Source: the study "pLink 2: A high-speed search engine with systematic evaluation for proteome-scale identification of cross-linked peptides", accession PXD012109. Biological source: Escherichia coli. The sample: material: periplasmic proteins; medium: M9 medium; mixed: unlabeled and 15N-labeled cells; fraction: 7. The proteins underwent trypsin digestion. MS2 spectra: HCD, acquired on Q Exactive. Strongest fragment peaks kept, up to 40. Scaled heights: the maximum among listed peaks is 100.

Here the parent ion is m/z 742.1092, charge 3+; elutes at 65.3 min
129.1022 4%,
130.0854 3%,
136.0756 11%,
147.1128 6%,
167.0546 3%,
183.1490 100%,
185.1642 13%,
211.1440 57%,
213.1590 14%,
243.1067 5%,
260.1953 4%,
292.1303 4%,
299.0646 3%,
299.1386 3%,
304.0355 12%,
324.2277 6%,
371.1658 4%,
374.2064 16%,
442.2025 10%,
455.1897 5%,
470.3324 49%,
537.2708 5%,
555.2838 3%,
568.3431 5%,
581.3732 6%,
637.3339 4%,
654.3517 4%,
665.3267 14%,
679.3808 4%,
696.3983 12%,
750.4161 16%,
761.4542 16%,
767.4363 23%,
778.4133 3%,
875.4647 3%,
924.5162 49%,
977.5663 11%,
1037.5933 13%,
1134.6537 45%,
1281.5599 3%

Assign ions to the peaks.
183.1490 = internal PL-CO; 211.1440 = internal PL; 924.5162 = y7; 470.3324 = y4; 1134.6537 = y9; 767.4363 = b7; 761.4542 = y6; 750.4161 = b7-NH3; 374.2064 = internal PIY; 665.3267 = internal PIYYQ; 213.1590 = b2; 185.1642 = a2; 1037.5933 = y8; 696.3983 = b6; 136.0756 = Y immonium; 977.5663 = b9; 442.2025 = internal NQQA; 324.2277 = internal PLI; 147.1128 = y1; 568.3431 = b5; 455.1897 = internal YYQ; 243.1067 = internal NQ; 537.2708 = internal PIYY; 292.1303 = internal YQ; 260.1953 = y2; 129.1022 = y1-H2O; 371.1658 = internal NQQ; 679.3808 = b6-NH3; 130.0854 = y1-NH3

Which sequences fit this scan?
VIINQQAPLIPIYYQPLIK - 99%

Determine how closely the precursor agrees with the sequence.
Calculated m/z: 742.1083; error: +1.2 ppm.

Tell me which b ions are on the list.
b2, b5, b6, b7 and b9.

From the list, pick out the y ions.
y1, y2, y4, y6, y7, y8 and y9.

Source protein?
Probable deoxycholate-binding periplasmic protein YgiS (ygiS, Q46863), residues 489 to 507.